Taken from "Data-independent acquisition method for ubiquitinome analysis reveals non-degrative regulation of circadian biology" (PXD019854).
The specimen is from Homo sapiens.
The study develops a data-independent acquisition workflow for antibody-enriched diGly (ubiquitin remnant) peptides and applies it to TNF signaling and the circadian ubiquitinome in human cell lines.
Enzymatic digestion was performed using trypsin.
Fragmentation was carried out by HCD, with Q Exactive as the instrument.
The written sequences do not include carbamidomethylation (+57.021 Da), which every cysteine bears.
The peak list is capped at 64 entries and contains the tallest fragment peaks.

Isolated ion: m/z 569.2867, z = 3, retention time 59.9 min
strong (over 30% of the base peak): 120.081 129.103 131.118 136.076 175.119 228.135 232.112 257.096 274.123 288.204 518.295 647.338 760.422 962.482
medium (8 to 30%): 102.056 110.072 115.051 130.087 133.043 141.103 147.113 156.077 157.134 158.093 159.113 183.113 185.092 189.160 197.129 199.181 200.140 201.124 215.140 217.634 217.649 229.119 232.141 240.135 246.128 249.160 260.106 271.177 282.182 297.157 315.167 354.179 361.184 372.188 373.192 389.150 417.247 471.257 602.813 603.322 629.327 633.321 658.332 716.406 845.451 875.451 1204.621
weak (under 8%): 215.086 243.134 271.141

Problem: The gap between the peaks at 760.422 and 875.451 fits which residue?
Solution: The gap comes to 115.029. The residue that fits is aspartate (D), residue mass 115.027.

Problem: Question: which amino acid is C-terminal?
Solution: Arginine, symbol R.

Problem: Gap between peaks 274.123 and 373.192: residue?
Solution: The difference is 99.069, which corresponds to valine (V), residue mass 99.068.

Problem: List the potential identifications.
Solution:
1. LCVEK[GG]SDLETELR (0.99)

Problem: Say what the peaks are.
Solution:
m/z 518.295: y4
m/z 274.123: b2
m/z 288.204: y2
m/z 647.338: y5
m/z 962.482: y8
m/z 175.119: y1
m/z 232.112: CV-CO internal
m/z 760.422: y6
m/z 875.451: y7
m/z 201.124: VE-CO internal
m/z 417.247: y3
m/z 246.128: a2
m/z 102.056: Imm-E
m/z 629.327: y5-H2O
m/z 471.257: VEK[GG] internal
m/z 260.106: CV internal
m/z 602.813: y9++
m/z 133.043: Imm-C(cam)
m/z 229.119: VE internal
m/z 373.192: b3
m/z 372.188: EK[GG] internal
m/z 354.179: EK[GG]-H2O internal
m/z 389.150: CVE internal
m/z 658.332: y10-H2O++
m/z 271.177: y2-NH3
m/z 215.140: LE-CO internal
m/z 158.093: y1-NH3
m/z 1204.621: y9
m/z 315.167: y5-H2O++
m/z 243.134: LE internal